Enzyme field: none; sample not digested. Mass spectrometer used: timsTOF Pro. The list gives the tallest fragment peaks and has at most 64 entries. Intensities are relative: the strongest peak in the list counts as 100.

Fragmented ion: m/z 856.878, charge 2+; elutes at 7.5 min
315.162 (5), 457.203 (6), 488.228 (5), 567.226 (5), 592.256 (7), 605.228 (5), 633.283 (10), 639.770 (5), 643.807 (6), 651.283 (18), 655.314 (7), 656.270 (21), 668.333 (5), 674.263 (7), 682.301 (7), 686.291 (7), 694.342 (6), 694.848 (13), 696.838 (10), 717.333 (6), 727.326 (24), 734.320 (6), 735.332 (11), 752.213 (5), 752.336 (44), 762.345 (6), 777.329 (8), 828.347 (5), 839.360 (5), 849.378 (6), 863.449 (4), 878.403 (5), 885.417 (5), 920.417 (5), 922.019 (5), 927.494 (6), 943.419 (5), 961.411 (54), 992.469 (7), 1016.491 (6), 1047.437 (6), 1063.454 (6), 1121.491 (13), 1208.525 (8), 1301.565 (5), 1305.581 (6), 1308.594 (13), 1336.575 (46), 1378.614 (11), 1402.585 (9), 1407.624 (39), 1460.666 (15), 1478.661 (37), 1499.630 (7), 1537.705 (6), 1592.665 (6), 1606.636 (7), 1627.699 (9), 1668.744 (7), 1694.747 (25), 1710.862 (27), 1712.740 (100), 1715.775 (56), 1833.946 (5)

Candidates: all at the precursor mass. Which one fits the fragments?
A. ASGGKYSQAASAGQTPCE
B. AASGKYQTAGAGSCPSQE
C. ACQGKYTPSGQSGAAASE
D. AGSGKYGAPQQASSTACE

C, sequence ACQGKYTPSGQSGAAASE.

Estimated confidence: 0.99
Peaks accounted for: 592.256 is y7, 777.329 is y9, 961.411 is y11, 488.228 is b5, 651.283 is b6, 752.336 is b7, 849.378 is b8, 1121.491 is b11, 1208.525 is b12, 633.283 is b13++, 1336.575 is b14, 1407.624 is b15, 1478.661 is b16, 943.419 is y11-H2O, 734.320 is b7-H2O, 1460.666 is b16-H2O, 1308.594 is a14, 1712.740 is precursor, 457.203 is int PSGQS